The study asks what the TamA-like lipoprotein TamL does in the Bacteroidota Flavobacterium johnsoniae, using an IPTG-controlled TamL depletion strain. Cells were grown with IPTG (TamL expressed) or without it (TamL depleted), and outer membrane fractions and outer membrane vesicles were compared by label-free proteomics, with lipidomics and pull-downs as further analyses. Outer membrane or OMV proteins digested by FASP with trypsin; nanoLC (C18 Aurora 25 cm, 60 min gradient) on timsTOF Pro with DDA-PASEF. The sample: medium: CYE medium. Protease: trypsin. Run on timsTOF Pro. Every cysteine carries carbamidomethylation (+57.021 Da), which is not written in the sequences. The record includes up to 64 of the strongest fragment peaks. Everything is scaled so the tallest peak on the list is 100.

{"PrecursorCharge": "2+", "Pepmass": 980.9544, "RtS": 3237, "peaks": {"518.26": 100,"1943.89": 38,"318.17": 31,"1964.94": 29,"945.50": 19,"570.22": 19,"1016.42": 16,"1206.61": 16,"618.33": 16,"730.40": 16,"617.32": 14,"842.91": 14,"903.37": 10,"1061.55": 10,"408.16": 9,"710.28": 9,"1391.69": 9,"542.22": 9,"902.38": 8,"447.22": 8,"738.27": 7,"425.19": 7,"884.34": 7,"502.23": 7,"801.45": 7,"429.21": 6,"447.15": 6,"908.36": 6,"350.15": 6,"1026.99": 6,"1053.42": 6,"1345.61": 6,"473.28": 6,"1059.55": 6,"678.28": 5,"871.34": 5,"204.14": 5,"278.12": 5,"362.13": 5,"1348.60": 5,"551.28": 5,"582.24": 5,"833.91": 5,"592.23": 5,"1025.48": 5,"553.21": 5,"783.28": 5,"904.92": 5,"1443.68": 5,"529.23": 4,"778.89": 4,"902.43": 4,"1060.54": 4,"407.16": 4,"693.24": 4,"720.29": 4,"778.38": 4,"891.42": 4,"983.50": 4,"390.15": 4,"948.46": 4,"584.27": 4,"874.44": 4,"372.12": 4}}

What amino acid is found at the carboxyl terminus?
K, that is, lysine.

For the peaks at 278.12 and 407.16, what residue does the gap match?
With a residue mass of 129.04, glutamate (E) matches the gap of 129.04.

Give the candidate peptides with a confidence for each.
YNEYGQFNGSALVAENGK
How sure: confident, 99%

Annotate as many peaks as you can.
| m/z | ion |
|---|---|
| 204.14 | y2 |
| 278.12 | b2 |
| 318.17 | y3 |
| 407.16 | b3 |
| 429.21 | y4-18 |
| 447.22 | y4 |
| 518.26 | y5 |
| 570.22 | b4 |
| 617.32 | y6 |
| 730.40 | y7 |
| 738.27 | b6-17 |
| 801.45 | y8 |
| 833.91 | y16-17^2 |
| 884.34 | b7-18 |
| 902.38 | b7 |
| 945.50 | y10 |
| 1016.42 | b8 |
| 1059.55 | y11 |
| 1206.61 | y12 |
| 1391.69 | y14 |
| 1443.68 | b13 |

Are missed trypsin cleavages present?
The peptide contains none.

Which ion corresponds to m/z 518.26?
m/z 518.26 = y5; the last 5 residues (AENGK), charge 1+.

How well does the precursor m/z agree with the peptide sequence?
Compared with the calculated m/z (980.9554), the error amounts to -1.0 ppm.

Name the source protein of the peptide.
CubicO group peptidase, beta-lactamase class C family (SAMN05444388_11120, A0A1M5T7T5), residues 37 to 54.